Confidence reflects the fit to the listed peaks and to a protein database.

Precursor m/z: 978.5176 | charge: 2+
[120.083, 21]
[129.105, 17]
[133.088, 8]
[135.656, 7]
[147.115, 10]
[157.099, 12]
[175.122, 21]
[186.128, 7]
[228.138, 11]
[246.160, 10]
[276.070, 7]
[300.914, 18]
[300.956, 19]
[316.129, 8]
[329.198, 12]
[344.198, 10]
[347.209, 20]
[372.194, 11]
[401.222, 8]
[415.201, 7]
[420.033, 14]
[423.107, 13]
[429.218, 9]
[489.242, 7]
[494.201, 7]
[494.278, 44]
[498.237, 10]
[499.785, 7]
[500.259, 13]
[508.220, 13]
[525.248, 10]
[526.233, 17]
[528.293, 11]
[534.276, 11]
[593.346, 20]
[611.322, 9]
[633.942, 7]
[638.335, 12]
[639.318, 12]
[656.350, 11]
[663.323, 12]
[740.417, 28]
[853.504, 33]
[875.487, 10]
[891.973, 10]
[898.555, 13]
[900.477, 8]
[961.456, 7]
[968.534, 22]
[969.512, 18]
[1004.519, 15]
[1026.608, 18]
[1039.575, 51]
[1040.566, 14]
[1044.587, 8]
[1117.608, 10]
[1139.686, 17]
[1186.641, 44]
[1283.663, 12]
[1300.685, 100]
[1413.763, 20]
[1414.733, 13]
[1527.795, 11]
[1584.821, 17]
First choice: GVAGSGNINFADLFVFTAR - 99%
Modifications: none | Formula: C89H134N24O26 | Calculated monoisotopic mass: 1954.9901 Da | Mass error: +15.6 ppm | Matched intensity: 66% | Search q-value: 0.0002 | Protein match: Class Ib ribonucleoside-diphosphate reductase assembly flavoprotein NrdI (BTBSAS_210027, A0A1D2K882) | Taxon: Brochothrix thermosphacta
Fragment annotation:
* 120.083 = immonium F
* 129.105 = a2
* 157.099 = b2
* 175.122 = y1
* 228.138 = b3
* 246.160 = y2
* 316.129 = GSGN internal
* 329.198 = y3-H2O
* 344.198 = a5
* 347.209 = y3
* 372.194 = b5
* 401.222 = a6
* 429.218 = b6
* 494.278 = y4
* 525.248 = b7-H2O
* 526.233 = b7-NH3
* 593.346 = y5
* 638.335 = b8-H2O
* 639.318 = b8-NH3
* 656.350 = b8
* 740.417 = y6
* 853.504 = y7
* 891.973 = y17-NH3^2+
* 900.477 = y17^2+
* 968.534 = y8
* 969.512 = parent-H2O^2+
* 1039.575 = y9
* 1186.641 = y10
* 1283.663 = y11-NH3
* 1300.685 = y11
* 1413.763 = y12
* 1527.795 = y13
* 1584.821 = y14

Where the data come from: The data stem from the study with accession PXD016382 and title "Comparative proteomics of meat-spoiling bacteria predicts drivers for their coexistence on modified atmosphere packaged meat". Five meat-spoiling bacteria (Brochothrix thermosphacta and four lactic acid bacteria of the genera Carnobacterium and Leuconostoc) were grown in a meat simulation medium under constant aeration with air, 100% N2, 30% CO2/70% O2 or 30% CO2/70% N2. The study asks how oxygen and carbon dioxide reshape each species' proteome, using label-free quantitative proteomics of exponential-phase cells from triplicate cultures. Conditions of this sample: material: bacterial cells; medium: meat simulation medium; time: exponential growth phase. Enzymatic digestion was performed using trypsin. Precursors were fragmented using HCD; instrument: Q Exactive HF-X.